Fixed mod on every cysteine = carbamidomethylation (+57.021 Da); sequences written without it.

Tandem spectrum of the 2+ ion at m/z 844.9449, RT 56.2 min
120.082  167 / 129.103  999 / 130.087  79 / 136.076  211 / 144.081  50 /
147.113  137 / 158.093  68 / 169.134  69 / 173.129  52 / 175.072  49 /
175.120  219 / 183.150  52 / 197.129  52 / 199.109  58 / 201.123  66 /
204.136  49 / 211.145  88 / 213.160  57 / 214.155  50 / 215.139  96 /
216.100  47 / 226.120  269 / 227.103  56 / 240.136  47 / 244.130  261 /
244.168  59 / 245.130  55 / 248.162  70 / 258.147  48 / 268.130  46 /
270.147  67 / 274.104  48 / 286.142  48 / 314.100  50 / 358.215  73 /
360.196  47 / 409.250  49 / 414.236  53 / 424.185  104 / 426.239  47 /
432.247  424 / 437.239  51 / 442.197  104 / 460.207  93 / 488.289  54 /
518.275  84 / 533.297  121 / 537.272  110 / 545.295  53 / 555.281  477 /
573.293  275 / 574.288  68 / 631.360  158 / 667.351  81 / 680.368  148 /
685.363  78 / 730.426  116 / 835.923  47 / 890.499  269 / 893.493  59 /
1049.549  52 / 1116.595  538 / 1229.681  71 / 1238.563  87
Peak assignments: 129.103 -> y1-H2O, 1116.595 -> y10, 555.281 -> b5-H2O, 432.247 -> y4, 573.293 -> b5, 890.499 -> y8, 244.130 -> DK internal, 120.082 -> imm(F), 680.368 -> y6, 147.113 -> y1, 533.297 -> y5, 442.197 -> b4-H2O, 460.207 -> b4, 211.145 -> LP internal, 130.087 -> y1-NH3, 685.363 -> PEPIFT internal, 358.215 -> PIF internal, 1229.681 -> y11, 248.162 -> y2, 199.109 -> TP internal, 227.103 -> PE internal, 414.236 -> y4-H2O, 545.295 -> a5, 183.150 -> LP-CO internal, 437.239 -> y8-NH3^2, 314.100 -> b3-H2O, 286.142 -> TPS internal, 835.923 -> precursor-H2O^2, 268.130 -> TPS-H2O internal
Leading candidate: ESDKLPEPIFTPSTK (near certain)
Mods: none; Monoisotopic mass: 1687.8669 Da; Matched intensity: 64%; Cleavages seen: 8 of 14; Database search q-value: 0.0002; Source protein: Phosphoribosylaminoimidazole-succinocarboxamide synthase (purC, Q1Q117); Residues: 146-160; Protein's organism: Kuenenia stuttgartiensis; Order not fixed by the main ion series: E1-K4, P6-E7, P8-I9, P12-S13

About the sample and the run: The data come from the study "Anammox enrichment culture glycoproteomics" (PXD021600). Species listed for the study: Candidatus Kuenenia stuttgartensis and Candidatus Brocadia sapporoensis. The study characterises the surface-layer protein glycosylation of anammox bacteria, mainly Ca. Kuenenia stuttgartiensis, using a new untargeted glycoproteomics approach that bins glycan masses from high-resolution shotgun proteomics data. Enrichment culture biomass and a gel-isolated putative surface-layer protein of Ca. Brocadia sapporoensis were analysed. Recorded for this sample: material: enrichment culture biomass. Enzyme: trypsin. Instrument: Q Exactive, HCD.